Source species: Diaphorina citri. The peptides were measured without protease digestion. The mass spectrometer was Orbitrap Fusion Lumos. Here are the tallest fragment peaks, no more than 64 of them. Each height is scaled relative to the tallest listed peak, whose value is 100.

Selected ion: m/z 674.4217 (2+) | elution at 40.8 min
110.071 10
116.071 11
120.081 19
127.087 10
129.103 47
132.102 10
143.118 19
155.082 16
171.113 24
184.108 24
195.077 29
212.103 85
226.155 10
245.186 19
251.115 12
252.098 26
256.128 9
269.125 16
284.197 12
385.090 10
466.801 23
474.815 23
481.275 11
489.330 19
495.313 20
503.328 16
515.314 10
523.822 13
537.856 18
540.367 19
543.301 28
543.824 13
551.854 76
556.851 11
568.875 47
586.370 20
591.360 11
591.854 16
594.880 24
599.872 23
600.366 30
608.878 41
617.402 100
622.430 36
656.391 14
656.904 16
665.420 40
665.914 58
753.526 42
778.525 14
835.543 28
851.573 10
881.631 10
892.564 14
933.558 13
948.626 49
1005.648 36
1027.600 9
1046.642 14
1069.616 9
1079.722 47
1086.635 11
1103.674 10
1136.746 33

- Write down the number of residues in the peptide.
  Peptide length = 13 residues.

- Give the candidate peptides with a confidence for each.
  NPGPTKPKLLGIL [almost certain]

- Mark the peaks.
  132.102	y(1)+ +L
245.186	y(2)+ +I
753.526	y(7)+
881.631	y(8)+ +K
1079.722	y(10)+ +PT
540.367	y(10)++
1136.746	y(11)+ +G
568.875	y(11)++
617.402	y(12)++ +P
212.103	b(2)+ +NP
269.125	b(3)+ +G
933.558	b(9)+
1046.642	b(10)+ +L
523.822	b(10)++
1103.674	b(11)+ +G
608.878	b(12)++ +I
284.197	y(3)-H2O+
195.077	b(2)-NH3+
251.115	b(3)-H2O+
252.098	b(3)-NH3+
515.314	b(10)-NH3++
1086.635	b(11)-NH3+
543.824	b(11)-NH3++
599.872	b(12)-H2O++
600.366	b(12)-NH3++
184.108	a(2)+
665.420	p-H2O++
665.914	p-NH3++
127.087	int(PG-CO)
143.118	int(LG-CO)
155.082	int(PG)
171.113	int(LG)
226.155	int(KP)
256.128	int(GPT)
481.275	int(PGPTK)
622.430	int(PKLLGI)